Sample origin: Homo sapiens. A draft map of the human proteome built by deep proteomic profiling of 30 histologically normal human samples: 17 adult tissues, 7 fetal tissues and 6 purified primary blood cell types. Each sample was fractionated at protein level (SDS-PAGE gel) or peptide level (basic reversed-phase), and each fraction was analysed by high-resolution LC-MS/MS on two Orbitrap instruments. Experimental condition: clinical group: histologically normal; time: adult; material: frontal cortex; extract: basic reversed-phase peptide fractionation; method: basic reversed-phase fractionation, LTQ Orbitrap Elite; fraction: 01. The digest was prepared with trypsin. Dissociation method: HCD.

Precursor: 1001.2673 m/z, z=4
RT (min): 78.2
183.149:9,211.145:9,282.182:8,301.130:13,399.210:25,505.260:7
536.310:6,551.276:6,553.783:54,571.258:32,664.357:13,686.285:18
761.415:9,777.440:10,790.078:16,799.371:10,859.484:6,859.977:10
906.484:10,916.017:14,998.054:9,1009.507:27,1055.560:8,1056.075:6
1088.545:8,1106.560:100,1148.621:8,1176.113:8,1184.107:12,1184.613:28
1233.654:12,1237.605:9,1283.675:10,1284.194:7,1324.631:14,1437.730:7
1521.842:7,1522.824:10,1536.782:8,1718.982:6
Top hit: HYLHIIENKPLYPVIYDSNGVVLSMPPIIN(deam)GDHSR
Posterior probability: 99%
Close rivals: -
PTMs: deamidation on N30
Chemical formula: C183H281N47O52S
Mass error: -2.7 ppm
Bond coverage: 18 of 34
Protein: Phenylalanine--tRNA ligase beta subunit (FARSB, Q9NSD9)
Protein's organism: Homo sapiens
Precursor neutral mass: 4001.040 Da
Residues whose order the peaks leave open: H1-Y2, L3-H4, N8-K9, P10-Y12, P13-I15, Y16-G20, V22-L23, P27-I28, G31-D32, H33-R35
Marked peaks: 1106.560 is y10, 553.783 is y10^2, 571.258 is y5, 1184.613 is b20^2 M+1, 1009.507 is y9, 399.210 is y3, 686.285 is y6, 1324.631 is y12, 916.017 is b15^2, 664.357 is b5, 301.130 is b2, 1233.654 is b21^2, 1184.107 is b20^2, 799.371 is y7, 777.440 is b6, 906.484 is b7, 761.415 is b12^2, 1237.605 is y11, 183.149 is int PL-CO, 211.145 is int PL, 1088.545 is y10-H2O, 1536.782 is y14, 1148.621 is b9, 505.260 is y9^2, 551.276 is b4, 536.310 is int PPIIN(deam)